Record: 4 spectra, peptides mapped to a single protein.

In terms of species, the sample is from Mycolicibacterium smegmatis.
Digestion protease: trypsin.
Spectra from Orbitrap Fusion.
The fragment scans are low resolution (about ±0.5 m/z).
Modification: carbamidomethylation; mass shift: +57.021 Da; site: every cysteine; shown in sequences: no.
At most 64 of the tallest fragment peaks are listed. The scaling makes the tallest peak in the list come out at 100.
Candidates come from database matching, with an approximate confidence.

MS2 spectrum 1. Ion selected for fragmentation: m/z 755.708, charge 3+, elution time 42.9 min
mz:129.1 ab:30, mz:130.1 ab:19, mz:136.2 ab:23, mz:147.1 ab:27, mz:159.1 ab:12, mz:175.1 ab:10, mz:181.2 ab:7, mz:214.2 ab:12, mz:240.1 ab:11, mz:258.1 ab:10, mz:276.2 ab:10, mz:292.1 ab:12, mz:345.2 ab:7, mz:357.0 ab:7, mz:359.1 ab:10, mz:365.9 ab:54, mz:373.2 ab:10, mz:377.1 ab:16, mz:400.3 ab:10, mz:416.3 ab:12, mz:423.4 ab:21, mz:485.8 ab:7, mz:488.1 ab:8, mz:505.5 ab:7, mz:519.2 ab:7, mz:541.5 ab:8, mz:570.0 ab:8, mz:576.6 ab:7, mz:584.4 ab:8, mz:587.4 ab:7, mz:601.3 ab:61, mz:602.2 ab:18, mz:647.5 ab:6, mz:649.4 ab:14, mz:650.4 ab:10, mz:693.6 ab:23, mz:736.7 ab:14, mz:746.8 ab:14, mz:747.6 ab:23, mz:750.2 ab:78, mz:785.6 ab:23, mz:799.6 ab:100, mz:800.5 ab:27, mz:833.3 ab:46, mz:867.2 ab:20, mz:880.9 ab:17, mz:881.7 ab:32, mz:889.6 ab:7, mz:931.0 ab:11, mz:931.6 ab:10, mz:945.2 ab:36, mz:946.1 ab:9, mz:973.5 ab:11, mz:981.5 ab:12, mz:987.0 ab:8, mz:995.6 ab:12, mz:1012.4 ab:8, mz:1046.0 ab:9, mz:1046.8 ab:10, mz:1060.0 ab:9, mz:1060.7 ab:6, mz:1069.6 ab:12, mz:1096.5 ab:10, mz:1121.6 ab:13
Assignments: 147.1 y1 | 276.2 y2 | 377.1 y3 | 505.5 y4 | 1096.5 y9 | 833.3 y14++ | 601.3 b5 | 485.8 b8++ | 693.6 b12++ | 799.6 b14++ | 880.9 b15++ | 945.2 b16++ | 995.6 b17++ | 1060.0 b18++ | 129.1 a1 or y1-H2O | 258.1 a2 or y2-H2O | 136.2 imm. Y | 602.2 b5 13C
Best hit: REEADVRNQAESLVYQTEK - 99%

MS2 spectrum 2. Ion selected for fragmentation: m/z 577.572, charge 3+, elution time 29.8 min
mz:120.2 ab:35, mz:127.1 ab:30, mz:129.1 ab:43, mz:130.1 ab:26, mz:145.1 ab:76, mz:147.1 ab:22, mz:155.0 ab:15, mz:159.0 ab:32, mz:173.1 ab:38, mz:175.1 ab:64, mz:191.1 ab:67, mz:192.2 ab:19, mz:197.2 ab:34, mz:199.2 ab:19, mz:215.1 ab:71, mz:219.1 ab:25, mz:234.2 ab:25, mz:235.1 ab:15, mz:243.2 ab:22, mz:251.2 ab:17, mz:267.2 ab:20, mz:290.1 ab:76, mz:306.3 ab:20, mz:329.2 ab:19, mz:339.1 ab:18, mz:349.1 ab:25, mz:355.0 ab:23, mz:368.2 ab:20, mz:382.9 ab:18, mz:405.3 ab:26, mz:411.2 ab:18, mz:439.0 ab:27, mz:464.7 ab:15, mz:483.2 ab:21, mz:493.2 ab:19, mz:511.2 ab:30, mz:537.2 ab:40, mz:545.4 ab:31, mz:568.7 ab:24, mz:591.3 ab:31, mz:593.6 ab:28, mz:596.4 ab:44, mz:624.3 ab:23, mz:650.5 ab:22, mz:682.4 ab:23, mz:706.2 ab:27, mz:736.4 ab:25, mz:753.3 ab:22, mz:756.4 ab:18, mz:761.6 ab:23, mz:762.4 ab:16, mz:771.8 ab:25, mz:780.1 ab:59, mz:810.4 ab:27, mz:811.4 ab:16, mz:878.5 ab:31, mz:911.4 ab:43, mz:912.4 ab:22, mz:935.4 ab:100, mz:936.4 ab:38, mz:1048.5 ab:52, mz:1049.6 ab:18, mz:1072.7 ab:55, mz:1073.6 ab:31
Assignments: 175.1 y1 | 290.1 y2 | 405.3 y3 | 591.3 y4 | 706.2 y5 | 411.2 y6++ | 878.5 y7 | 935.4 y8 | 1048.5 y9 | 593.6 y10++ | 650.5 y11++ | 736.4 y13++ | 780.1 y14++ | 173.1 b2 | 155.0 b2-H2O | 145.1 a2 | 159.0 imm. W | 936.4 y8 13C | 1049.6 y9 13C
Best hit: ATSGDNHLGGDDWDDR - 99%

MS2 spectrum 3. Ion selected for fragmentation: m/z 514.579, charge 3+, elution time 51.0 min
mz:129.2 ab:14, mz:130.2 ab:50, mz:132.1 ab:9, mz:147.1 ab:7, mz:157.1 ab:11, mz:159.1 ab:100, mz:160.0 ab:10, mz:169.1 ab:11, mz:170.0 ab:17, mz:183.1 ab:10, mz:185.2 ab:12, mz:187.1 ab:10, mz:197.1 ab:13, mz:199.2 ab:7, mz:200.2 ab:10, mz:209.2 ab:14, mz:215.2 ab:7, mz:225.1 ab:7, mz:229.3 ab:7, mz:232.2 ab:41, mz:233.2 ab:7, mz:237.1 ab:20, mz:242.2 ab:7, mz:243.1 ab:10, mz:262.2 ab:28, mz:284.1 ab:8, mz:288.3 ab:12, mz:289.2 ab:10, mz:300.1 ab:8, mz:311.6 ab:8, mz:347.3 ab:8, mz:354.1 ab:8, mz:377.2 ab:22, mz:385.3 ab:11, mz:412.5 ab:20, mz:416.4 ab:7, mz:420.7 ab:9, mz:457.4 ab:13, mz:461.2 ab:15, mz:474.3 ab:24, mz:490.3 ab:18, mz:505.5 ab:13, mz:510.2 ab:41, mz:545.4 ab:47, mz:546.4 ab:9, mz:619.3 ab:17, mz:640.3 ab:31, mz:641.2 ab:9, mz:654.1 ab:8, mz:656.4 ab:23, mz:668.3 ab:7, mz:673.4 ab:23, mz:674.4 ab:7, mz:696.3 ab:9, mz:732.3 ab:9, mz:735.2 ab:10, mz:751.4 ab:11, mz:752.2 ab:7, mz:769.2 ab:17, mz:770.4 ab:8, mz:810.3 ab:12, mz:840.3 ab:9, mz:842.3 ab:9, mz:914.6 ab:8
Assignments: 147.1 y1 | 262.2 y2 | 490.3 y4 | 619.3 y5 | 732.3 y6 | 237.1 b2 | 510.2 b5 | 696.3 b6 | 810.3 b7 | 209.2 a2 | 377.2 y3 or b4-H2O | 159.1 imm. W
Best hit: HVGTDWNIEIDDK - 99%

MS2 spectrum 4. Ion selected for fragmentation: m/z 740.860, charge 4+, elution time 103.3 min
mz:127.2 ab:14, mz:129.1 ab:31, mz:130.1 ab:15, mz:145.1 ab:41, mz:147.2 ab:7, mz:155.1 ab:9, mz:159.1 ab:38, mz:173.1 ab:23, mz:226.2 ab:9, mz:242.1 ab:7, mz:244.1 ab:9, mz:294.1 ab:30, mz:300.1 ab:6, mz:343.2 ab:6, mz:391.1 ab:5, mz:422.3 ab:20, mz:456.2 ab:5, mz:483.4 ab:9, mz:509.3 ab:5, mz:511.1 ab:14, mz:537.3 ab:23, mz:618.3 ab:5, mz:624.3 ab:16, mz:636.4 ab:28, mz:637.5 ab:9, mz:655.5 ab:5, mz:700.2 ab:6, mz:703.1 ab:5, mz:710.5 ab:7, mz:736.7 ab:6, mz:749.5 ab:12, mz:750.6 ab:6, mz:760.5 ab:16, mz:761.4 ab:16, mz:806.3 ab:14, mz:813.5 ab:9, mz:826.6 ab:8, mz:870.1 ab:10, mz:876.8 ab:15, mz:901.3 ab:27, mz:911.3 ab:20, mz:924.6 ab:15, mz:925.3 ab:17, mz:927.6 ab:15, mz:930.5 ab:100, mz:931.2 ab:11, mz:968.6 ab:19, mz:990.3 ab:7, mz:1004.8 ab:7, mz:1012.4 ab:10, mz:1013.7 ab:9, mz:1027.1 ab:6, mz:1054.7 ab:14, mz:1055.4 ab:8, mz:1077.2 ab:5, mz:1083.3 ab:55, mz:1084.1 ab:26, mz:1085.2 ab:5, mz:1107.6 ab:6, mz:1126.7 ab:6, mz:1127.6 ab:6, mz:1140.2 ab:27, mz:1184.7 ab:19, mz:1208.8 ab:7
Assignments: 147.2 y1 | 294.1 y2 | 422.3 y3 | 537.3 y4 | 636.4 y5 | 749.5 y6 | 911.3 y14++ | 968.6 y15++ | 1054.7 y17++ | 1083.3 y18++ | 901.3 y23+++ | 930.5 y24+++ | 173.1 b2 | 1013.7 b19++ | 129.1 y1-H2O | 618.3 y5-H2O | 155.1 b2-H2O | 242.1 b3-H2O | 145.1 a2 | 736.7 precursor-H2O++++ | 159.1 imm. W | 637.5 y5 13C | 750.6 y6 13C
Best hit: ATSGDNHLGGDDWDDRIVTWLVDKFK - 99%

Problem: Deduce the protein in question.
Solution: Chaperone protein DnaK (dnaK, A0QQC8).

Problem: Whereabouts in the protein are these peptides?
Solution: HVGTDWNIEIDDK (72-84), ATSGDNHLGGDDWDDR (192-207), ATSGDNHLGGDDWDDRIVTWLVDKFK (192-217), REEADVRNQAESLVYQTEK (504-522).

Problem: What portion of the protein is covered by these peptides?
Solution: Of the 622 residues in the protein, the peptides cover 58, or 9%.